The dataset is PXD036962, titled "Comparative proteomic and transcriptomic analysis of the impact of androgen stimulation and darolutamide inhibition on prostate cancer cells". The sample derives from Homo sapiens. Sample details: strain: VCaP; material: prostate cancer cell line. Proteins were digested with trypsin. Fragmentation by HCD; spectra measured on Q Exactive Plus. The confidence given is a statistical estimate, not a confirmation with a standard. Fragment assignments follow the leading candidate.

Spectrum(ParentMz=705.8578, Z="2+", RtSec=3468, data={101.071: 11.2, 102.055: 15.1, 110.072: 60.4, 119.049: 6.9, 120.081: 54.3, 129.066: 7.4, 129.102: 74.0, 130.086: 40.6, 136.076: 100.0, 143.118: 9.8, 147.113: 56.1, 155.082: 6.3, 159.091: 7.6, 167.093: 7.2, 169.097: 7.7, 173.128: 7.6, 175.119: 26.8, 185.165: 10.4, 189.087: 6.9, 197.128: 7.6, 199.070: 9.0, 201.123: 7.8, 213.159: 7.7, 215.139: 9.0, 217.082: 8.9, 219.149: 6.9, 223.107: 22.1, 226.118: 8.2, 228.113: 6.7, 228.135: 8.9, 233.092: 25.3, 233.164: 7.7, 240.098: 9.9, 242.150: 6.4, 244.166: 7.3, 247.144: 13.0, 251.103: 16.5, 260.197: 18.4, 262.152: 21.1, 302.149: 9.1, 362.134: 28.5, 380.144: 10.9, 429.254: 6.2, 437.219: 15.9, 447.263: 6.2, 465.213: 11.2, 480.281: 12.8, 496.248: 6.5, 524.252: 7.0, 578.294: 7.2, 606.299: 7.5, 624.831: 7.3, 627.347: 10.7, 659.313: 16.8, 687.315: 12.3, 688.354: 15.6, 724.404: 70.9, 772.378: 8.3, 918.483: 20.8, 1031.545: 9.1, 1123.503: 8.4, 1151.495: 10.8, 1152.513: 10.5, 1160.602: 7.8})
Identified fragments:
ion	m/z
imm. E	102.06
imm. H	110.07
imm. F	120.08
y1-H2O	129.10
y1-NH3	130.09
imm. Y	136.08
y1	147.11
internal SE-CO	189.09
internal SE-H2O	199.07
internal SE	217.08
a2	223.11
b2-H2O	233.09
b2	251.10
y2	260.20
internal PFG	302.15
b3-H2O	362.13
b3	380.14
internal PFGY	465.21
y4	480.28
internal PFGYL	578.29
y5	627.35
a6	659.31
b6	687.32
y6	724.40
y8	918.48
y10	1160.60
Candidate: YSELGHPFGYLK
Probability correct: 99%
Calculated monoisotopic mass: 1409.6980 Da; Explained intensity: 67%; Backbone bonds with an ion: 8 of 11; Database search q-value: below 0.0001; From protein: Integrator complex subunit 6 (INTS6, Q9UL03); Taxon: Homo sapiens